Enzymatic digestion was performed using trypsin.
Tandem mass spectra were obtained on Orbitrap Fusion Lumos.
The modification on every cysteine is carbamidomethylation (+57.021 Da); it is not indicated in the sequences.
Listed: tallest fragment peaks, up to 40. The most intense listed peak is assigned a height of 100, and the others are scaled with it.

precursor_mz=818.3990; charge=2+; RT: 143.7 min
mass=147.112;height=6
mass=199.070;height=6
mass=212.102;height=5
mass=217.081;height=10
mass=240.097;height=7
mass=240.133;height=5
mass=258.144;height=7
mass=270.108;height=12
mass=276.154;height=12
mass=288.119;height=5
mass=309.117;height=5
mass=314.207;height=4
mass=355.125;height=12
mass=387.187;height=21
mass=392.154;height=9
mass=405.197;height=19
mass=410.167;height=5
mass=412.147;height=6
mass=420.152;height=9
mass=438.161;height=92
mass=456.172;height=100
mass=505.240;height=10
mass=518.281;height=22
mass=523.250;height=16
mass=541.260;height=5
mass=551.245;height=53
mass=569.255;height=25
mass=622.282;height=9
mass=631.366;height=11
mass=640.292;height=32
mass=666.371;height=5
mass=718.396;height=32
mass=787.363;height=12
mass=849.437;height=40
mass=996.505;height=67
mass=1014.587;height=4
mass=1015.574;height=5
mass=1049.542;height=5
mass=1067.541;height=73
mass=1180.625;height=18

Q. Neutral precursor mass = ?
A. 1634.783 Da, where the mass equals 2 times (m/z − 1.00728).

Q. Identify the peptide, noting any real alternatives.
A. {"[Gln->pyro-Glu]-QGADTLAFMSLLEEK": "99%"}

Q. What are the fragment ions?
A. y1 (147.112), internal DT-H2O (199.070), a3 (212.102), internal DT (217.081), b3 (240.097), y2-H2O (258.144), internal ADT-H2O (270.108), y2 (276.154), internal ADT (288.119), internal SLL (314.207), b4 (355.125), y3-H2O (387.187), y3 (405.197), b5-H2O (438.161), b5 (456.172), y4 (518.281), a6 (541.260), b6-H2O (551.245), b6 (569.255), b7-H2O (622.282), y5 (631.366), b7 (640.292), y6 (718.396), b8 (787.363), y7 (849.437), y8 (996.505), y9 (1067.541), y10 (1180.625)

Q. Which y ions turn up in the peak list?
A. y1, y2, y3, y4, y5, y6, y7, y8, y9 and y10.

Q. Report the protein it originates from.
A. Metaxin-1 (MTX1, Q13505), residues 238 to 252.

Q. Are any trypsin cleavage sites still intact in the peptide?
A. No.